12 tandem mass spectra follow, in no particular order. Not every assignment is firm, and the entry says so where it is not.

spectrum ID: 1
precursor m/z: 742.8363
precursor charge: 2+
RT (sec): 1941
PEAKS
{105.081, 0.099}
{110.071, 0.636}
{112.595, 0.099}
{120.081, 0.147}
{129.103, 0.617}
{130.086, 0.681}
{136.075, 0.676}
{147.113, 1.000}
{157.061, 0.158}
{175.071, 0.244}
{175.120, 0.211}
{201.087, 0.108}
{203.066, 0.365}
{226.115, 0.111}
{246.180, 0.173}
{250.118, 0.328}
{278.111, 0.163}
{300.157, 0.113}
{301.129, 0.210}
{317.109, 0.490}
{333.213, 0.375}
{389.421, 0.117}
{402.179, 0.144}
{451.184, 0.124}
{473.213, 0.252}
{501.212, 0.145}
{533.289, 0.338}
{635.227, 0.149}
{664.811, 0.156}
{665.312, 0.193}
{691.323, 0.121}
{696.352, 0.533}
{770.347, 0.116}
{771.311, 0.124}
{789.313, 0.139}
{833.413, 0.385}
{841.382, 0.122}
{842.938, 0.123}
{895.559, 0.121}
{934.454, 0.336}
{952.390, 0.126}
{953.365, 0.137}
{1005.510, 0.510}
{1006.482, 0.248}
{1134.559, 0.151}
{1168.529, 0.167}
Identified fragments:
- y1, 147.11
- y2, 246.18
- y3, 333.21
- y5, 533.29
- y6, 696.35
- y7, 833.41
- y8, 934.45
- y9, 1005.51
- b2, 203.07
- b3, 317.11
- b7, 789.31
- b8, 952.39
- y1-18, 129.10
- y1-17, 130.09
- b6-17, 635.23
- b7-18, 771.31
- a2, 175.07
- int(AE), 201.09
- int(NY-28), 250.12
- int(NY), 278.11
- int(HY), 301.13
- int(THY), 402.18
- int(YAES), 451.18
- int(YATH), 473.21
- Imm-H, 110.07
- Imm-Y, 136.08
Top hit: SN(+0.98)NYATHYAESVK
Confidence: confident
Alternative assignments: n/a
Cleavages seen: 10 of 12
Precursor neutral mass: 1483.658 Da

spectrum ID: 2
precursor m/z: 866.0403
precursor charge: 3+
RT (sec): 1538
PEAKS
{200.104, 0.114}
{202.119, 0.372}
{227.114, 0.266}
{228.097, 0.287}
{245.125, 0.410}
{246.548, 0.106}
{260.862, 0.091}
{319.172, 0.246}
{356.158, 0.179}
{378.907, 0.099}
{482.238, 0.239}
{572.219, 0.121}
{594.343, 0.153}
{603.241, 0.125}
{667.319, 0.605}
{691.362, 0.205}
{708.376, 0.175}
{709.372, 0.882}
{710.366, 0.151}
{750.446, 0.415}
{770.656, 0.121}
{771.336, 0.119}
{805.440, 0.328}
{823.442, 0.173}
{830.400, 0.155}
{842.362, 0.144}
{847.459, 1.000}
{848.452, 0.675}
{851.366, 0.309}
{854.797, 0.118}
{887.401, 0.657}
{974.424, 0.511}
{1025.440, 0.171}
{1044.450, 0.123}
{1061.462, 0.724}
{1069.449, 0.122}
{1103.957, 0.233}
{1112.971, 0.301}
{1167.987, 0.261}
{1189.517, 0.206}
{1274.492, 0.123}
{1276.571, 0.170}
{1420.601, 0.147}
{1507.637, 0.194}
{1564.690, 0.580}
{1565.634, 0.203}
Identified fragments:
- y3, 319.17
- y4, 482.24
- y6, 667.32
- y8, 887.40
- y9, 974.42
- y10, 1061.46
- y11, 1189.52
- y12, 1276.57
- y14, 1420.60
- y15, 1507.64
- y16, 1564.69
- y17^2, 851.37
- y20^2, 1025.44
- b2, 245.13
- b23^2, 1167.99
- y10-17, 1044.45
- y17-18^2, 842.36
- y22-17^2, 1103.96
- b2-18, 227.11
- b2-17, 228.10
- b3-17, 356.16
Top hit: SR(+0.98)QSSYGQHGSGSSQSSGYGQYGSR
Confidence: confident
Alternative assignments: n/a
Cleavages seen: 15 of 24
Protein: Filaggrin-2 (FLG2, Q5D862)
Residues: 538-562
Precursor neutral mass: 2595.099 Da

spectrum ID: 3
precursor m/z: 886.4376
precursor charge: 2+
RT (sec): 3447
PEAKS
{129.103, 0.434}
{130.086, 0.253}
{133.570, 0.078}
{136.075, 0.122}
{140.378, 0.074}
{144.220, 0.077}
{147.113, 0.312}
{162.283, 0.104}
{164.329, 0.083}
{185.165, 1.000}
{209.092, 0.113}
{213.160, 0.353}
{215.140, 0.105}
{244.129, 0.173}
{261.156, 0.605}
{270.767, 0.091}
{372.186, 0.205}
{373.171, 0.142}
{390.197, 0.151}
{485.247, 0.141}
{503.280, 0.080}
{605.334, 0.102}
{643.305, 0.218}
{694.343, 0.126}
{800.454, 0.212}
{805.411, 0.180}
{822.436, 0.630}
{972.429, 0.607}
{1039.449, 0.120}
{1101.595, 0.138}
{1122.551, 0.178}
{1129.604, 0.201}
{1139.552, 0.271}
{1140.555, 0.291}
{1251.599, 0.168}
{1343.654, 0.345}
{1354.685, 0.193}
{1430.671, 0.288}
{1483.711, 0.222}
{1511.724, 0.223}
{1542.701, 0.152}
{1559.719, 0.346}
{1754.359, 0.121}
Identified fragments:
- y1, 147.11
- y2, 261.16
- y3, 390.20
- y4, 503.28
- y7, 800.45
- y10, 1139.55
- y12, 1343.65
- y13, 1430.67
- y14, 1559.72
- b2, 213.16
- b9, 972.43
- b14, 1511.72
- y1-18, 129.10
- y1-17, 130.09
- y2-17, 244.13
- y3-18, 372.19
- y3-17, 373.17
- y14-17, 1542.70
- b12-18, 1251.60
- a2, 185.17
- int(TI), 215.14
- y10 isotope, 1140.56
Top hit: LVESGFTTDPVTIENK with a sodium ion in place of a proton (+21.982 Da) (unlocalised)
Confidence: probable
Alternative assignments: n/a
Precursor neutral mass: 1770.861 Da

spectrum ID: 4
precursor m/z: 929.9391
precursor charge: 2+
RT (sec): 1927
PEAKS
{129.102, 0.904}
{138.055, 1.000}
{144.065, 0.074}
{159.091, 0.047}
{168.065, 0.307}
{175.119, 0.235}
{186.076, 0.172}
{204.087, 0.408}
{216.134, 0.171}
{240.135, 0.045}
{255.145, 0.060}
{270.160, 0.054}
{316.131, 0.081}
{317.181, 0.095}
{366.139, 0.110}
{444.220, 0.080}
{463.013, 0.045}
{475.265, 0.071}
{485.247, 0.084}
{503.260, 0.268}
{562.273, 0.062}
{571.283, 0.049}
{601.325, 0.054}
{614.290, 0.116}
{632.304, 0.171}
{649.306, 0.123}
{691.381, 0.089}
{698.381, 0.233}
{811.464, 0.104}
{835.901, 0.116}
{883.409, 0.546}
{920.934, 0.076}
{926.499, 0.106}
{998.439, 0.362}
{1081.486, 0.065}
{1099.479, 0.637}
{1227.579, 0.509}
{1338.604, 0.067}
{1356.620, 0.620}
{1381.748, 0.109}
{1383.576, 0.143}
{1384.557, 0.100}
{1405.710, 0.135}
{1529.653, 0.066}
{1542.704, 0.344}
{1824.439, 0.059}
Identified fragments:
- y1, 175.12
- y4, 562.27
- y5, 649.31
- y7, 883.41
- y8, 998.44
- y9, 1099.48
- y10, 1227.58
- y10^2, 614.29
- y11, 1356.62
- y12, 1542.70
- y13^2, 835.90
- b3, 317.18
- b4, 503.26
- b5, 632.30
- y9-18, 1081.49
- y11-18, 1338.60
- b4-18, 485.25
- a4, 475.27
- p-18^2, 920.93
- int(SK), 216.13
- int(WE), 316.13
- Imm-W, 159.09
Top hit: TSKWEKTDSFSC(+71.04)NVR
Confidence: likely
Alternative assignments: n/a
Precursor neutral mass: 1857.864 Da

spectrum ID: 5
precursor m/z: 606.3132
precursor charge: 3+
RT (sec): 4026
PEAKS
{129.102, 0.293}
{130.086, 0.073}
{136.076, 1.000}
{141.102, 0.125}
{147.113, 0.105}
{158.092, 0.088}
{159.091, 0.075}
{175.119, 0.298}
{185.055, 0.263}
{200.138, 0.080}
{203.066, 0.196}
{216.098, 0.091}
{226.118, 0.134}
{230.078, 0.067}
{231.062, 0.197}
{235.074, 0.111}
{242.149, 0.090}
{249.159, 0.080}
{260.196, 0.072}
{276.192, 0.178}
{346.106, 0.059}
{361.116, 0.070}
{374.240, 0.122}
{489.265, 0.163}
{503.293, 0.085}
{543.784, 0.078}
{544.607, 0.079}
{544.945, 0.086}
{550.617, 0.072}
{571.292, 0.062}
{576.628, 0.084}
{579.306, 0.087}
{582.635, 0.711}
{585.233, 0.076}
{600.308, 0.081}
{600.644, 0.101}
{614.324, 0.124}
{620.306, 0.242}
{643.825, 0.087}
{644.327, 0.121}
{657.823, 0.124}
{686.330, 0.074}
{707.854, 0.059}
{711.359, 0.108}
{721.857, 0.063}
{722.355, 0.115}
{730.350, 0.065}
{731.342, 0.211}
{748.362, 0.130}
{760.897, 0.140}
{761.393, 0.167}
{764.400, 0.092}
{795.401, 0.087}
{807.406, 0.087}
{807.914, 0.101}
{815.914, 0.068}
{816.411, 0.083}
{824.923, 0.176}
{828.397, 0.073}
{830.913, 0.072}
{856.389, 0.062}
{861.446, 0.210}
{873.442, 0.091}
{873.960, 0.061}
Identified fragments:
- y1, 175.12
- y4, 503.29
- y12^2, 711.36
- y13^2, 760.90
- y14^2, 824.92
- y15^2, 873.44
- y15^3, 582.64
- y1-17, 158.09
- y14-18^2, 815.91
- y14-17^2, 816.41
- a2, 141.10
- p-18^3, 600.31
- p-17^3, 600.64
- Imm-Y, 136.08
- y13^2 isotope, 761.39
Top hit: APQVYILPPPAEQLSR with a calcium ion in place of two protons (+37.947 Da) (unlocalised)
Confidence: possible
Alternative assignments: n/a
Precursor neutral mass: 1815.918 Da

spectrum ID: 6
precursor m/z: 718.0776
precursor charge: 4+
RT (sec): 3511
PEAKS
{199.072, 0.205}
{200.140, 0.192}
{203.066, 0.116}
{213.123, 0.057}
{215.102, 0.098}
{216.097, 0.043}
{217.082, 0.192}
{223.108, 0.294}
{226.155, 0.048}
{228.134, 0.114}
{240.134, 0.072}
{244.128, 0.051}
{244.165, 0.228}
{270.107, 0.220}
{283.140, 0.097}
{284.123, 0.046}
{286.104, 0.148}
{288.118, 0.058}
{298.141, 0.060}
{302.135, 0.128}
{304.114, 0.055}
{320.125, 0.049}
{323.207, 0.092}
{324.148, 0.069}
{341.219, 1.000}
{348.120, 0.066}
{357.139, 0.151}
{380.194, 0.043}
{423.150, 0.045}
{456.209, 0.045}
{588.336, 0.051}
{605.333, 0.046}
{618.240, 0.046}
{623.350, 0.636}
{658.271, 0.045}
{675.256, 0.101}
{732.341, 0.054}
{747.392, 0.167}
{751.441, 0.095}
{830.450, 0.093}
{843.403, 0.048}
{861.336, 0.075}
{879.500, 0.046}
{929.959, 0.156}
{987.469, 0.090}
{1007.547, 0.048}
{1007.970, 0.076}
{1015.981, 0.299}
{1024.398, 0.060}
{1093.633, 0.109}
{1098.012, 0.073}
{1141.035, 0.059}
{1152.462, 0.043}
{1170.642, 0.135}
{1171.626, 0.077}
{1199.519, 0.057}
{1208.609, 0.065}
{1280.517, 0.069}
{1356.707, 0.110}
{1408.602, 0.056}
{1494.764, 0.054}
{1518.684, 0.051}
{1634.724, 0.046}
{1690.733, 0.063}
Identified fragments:
- y2, 244.17
- y3, 341.22
- y6, 623.35
- y7, 751.44
- y8, 879.50
- y9, 1007.55
- y10, 1170.64
- y11, 1356.71
- y12^2, 747.39
- y15^2, 929.96
- y16^2, 987.47
- y17^2, 1015.98
- y19^2, 1141.04
- b3, 288.12
- y2-18, 226.16
- y3-18, 323.21
- b3-18, 270.11
- b4-18, 357.14
- b5-18, 456.21
- b7-18, 658.27
- int(SE-18), 199.07
- int(DS), 203.07
- int(VD), 215.10
- int(SE), 217.08
- int(PGQ), 283.14
- int(SVD-18), 284.12
- int(SES-18), 286.10
- int(SVD), 302.14
- int(SES), 304.11
- int(HW), 324.15
- int(PGQP), 380.19
- int(DSYG), 423.15
Top hit: ASESVDSYGN(+0.98)SFMHWYQQKPGQPPK
Confidence: confident
Alternative assignments: n/a
Cleavages seen: 14 of 24
Precursor neutral mass: 2868.281 Da

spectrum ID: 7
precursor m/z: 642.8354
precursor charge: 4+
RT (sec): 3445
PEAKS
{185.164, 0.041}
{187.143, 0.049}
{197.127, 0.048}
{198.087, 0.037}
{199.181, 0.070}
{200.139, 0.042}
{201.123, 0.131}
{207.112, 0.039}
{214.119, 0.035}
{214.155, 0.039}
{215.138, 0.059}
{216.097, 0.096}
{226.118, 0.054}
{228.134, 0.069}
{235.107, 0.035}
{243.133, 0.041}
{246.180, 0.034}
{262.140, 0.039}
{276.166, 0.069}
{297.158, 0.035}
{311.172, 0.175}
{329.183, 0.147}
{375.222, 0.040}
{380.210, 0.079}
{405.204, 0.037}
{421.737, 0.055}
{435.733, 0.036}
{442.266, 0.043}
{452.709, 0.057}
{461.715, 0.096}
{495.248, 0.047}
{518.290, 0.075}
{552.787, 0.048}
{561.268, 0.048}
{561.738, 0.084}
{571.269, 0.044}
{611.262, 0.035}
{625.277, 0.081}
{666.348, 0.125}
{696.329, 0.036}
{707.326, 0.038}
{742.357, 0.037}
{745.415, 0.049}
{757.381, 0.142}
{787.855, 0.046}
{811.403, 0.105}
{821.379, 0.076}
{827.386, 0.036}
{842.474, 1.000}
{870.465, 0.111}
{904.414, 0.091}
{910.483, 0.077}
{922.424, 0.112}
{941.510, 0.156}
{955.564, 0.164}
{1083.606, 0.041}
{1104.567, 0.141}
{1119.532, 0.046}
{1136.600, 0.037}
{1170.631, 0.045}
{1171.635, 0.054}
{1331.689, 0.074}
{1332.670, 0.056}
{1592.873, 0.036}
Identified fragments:
- y2, 246.18
- y7, 757.38
- y8, 870.47
- y8^2, 435.73
- y9, 941.51
- y10, 1104.57
- y10^2, 552.79
- y13, 1331.69
- y13^2, 666.35
- b2, 276.17
- b6, 707.33
- b7, 821.38
- b8, 922.42
- b8^2, 461.72
- y4-17^2, 201.12
- b5-17, 561.27
- b8-18, 904.41
- b8-18^2, 452.71
- b10-17, 1119.53
- int(VGG), 214.12
- int(GGL), 228.13
- int(NTI-18), 311.17
- int(NTI), 329.18
Top hit: KFSTNENTITVGGLYAIDHSTAVK as its M+2 isotope
Confidence: probable
Alternative assignments: n/a
Cleavages seen: 10 of 23
Precursor neutral mass: 2567.312 Da (M+2 peak)

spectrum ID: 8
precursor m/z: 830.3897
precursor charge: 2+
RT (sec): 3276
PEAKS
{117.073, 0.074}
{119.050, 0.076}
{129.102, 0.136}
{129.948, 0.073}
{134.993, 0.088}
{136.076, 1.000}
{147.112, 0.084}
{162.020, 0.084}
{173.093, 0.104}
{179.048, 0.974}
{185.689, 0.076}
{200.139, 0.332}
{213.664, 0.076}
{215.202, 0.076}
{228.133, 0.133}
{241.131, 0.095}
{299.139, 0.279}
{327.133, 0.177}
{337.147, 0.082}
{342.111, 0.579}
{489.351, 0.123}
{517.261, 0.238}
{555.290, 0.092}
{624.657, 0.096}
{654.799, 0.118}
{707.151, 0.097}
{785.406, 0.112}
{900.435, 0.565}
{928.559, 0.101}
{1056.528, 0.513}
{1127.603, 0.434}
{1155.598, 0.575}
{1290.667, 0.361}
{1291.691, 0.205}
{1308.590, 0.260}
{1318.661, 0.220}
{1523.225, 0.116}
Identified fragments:
- y1, 179.05
- y2, 342.11
- b7, 785.41
- b8, 900.44
- b10, 1056.53
- b11, 1155.60
- b12, 1318.66
- a11, 1127.60
- a12, 1290.67
- int(YY-28), 299.14
- int(YY), 327.13
- Imm-Y, 136.08
Top hit: ISRVEAEDVGVYYC(+57.02)
Confidence: probable
Alternative assignments: n/a
Cleavages seen: 6 of 13
Precursor neutral mass: 1658.765 Da

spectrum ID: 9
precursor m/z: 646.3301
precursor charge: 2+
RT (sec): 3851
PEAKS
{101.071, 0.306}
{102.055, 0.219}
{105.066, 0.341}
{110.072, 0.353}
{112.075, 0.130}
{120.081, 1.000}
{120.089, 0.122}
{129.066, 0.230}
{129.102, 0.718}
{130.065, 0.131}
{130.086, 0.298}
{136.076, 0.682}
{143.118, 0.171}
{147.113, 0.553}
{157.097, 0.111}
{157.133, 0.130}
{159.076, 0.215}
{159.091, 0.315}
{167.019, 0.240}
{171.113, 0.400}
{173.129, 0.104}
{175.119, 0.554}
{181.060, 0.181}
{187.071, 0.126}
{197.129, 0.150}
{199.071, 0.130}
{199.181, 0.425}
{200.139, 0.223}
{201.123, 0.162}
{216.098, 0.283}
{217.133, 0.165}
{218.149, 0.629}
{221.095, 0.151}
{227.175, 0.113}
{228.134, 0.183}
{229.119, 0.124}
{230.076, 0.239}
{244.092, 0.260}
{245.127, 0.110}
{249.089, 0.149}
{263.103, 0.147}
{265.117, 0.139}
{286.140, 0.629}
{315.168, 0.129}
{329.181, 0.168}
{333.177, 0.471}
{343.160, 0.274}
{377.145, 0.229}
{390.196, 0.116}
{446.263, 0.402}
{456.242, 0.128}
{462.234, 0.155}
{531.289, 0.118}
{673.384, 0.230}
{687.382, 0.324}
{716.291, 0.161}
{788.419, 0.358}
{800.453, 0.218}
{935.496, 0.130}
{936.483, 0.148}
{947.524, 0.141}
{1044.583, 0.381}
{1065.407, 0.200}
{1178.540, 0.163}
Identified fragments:
- y1, 147.11
- y2, 218.15
- y3, 333.18
- y4, 446.26
- y6, 673.38
- y7, 788.42
- y8, 935.50
- b2, 171.11
- b3, 286.14
- y1-18, 129.10
- y1-17, 130.09
- y2-18, 200.14
- y2-17, 201.12
- y3-18, 315.17
- b7-17, 716.29
- a2, 143.12
- int(GN(+0.98)A), 244.09
- int(DNI), 343.16
- int(FDN), 377.15
- int(DNII), 456.24
- Imm-F, 120.08
Top hit: IGN(+0.98)AFDNIIDAK
Confidence: confident
Alternative assignments: n/a
Cleavages seen: 9 of 11
Precursor neutral mass: 1290.646 Da

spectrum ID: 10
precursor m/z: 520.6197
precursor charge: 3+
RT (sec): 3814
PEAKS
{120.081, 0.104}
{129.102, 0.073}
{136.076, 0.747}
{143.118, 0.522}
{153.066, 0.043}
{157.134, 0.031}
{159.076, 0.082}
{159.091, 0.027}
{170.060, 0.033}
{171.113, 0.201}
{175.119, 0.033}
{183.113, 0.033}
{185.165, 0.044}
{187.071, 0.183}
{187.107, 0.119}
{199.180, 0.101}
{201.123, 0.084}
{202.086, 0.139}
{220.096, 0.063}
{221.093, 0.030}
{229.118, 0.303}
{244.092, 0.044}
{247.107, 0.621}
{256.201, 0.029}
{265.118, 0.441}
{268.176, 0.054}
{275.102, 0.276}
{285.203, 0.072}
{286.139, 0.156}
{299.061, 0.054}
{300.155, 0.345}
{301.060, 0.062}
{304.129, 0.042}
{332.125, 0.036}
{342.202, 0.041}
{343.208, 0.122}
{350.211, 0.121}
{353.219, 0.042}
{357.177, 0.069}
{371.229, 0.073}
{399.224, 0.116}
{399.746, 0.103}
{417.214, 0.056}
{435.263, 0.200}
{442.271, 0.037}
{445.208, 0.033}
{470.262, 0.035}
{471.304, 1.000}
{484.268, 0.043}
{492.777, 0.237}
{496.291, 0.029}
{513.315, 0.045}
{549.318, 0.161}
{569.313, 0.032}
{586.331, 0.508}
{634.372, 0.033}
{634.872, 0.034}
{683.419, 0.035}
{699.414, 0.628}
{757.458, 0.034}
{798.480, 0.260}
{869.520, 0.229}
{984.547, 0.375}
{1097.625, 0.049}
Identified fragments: no ion series assigned
Top hit: no confident match
Precursor neutral mass: 1558.837 Da

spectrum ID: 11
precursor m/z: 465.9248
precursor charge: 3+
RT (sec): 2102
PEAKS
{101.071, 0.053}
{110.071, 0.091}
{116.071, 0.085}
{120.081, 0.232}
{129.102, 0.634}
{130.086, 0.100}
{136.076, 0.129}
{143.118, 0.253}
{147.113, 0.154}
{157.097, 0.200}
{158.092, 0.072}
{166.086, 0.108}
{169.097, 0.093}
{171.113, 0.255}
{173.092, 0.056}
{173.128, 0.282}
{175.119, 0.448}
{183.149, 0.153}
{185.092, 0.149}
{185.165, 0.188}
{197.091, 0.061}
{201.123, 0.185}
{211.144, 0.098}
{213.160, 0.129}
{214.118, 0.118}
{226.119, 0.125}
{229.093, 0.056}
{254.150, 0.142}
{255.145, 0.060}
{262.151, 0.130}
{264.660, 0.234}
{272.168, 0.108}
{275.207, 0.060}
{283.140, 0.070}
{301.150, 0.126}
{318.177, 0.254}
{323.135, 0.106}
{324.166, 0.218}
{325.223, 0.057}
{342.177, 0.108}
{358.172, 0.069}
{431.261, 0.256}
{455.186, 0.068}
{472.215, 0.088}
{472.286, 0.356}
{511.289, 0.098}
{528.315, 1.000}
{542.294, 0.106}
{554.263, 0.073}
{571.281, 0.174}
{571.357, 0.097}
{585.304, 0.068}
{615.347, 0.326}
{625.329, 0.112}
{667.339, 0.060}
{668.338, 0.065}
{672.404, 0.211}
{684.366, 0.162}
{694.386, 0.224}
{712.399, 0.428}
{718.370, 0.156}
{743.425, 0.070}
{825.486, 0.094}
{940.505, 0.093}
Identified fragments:
- y1, 175.12
- y2, 318.18
- y3, 431.26
- y4, 528.32
- y4^2, 264.66
- y5, 615.35
- y6, 712.40
- y7, 825.49
- y8, 940.51
- b2, 214.12
- b5, 571.28
- b6, 684.37
- y1-17, 158.09
- y2-17, 301.15
- y4-17, 511.29
- y6-18, 694.39
- b2-17, 197.09
- b6-17, 667.34
- int(PS-28), 157.10
- int(LP-28), 183.15
- int(PS), 185.09
- int(LP), 211.14
- int(NN), 229.09
- int(NKD), 358.17
- int(NNKD), 472.22
Top hit: VNNKDLPSPIE(+14.02)R
Confidence: probable
Alternative assignments: n/a
Cleavages seen: 9 of 11
Precursor neutral mass: 1394.753 Da

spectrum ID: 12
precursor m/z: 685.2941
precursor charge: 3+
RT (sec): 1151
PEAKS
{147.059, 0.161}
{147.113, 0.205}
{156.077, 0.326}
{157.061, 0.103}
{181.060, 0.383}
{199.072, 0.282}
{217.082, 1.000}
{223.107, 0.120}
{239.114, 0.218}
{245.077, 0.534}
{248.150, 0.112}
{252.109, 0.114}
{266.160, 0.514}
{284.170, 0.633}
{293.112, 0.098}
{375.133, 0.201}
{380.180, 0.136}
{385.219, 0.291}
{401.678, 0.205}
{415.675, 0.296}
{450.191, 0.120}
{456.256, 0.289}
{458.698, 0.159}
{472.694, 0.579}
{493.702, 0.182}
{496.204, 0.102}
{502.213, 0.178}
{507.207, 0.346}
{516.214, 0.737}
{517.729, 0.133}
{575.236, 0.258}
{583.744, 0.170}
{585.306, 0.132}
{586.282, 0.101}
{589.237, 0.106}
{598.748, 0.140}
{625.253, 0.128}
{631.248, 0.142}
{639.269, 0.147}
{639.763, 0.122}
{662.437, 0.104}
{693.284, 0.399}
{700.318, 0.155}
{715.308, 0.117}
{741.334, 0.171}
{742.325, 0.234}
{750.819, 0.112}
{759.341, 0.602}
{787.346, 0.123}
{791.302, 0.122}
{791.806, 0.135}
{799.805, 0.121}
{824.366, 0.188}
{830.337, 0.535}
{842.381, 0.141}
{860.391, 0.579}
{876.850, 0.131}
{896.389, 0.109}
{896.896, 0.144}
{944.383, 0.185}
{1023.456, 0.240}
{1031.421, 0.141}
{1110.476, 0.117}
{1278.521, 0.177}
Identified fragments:
- y1, 147.11
- y2, 284.17
- y3, 385.22
- y4, 456.26
- y5, 585.31
- y6, 759.34
- y6^2, 380.18
- y7, 860.39
- y8, 1023.46
- y9, 1110.48
- b2, 245.08
- b5, 693.28
- b6, 830.34
- b6^2, 415.68
- b7, 944.38
- b7^2, 472.69
- b8, 1031.42
- b8^2, 516.21
- b12^2, 799.81
- y2-18, 266.16
- y6-18, 741.33
- y6-17, 742.33
- y7-18, 842.38
- y14-18^2, 896.39
- y14-17^2, 896.90
- b8-18^2, 507.21
- b9-17^2, 589.24
- b10-17, 1278.52
- b10-18^2, 639.27
- b10-17^2, 639.76
- b12-17^2, 791.30
- b14-18^2, 876.85
- a2, 217.08
- int(TH), 239.11
- int(HN), 252.11
- int(EY), 293.11
- int(C(+71.04)EA), 375.13
- b12-17^2 isotope, 791.81
Top hit: DEYERHNSYTC(+71.04)EATHK
Confidence: probable
Alternative assignments: n/a
Cleavages seen: 12 of 15
Precursor neutral mass: 2052.860 Da

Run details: Sample source (organism): Arabidopsis thaliana. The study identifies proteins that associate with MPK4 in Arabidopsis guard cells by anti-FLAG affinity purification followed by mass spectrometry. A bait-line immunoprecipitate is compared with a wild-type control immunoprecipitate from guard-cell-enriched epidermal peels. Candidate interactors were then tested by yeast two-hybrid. Experimental condition: treatment: bait: anti-FLAG immunoprecipitation; extract: anti-FLAG immunoprecipitate. The digestion used trypsin. Fragmentation was carried out by HCD, with Q Exactive as the instrument.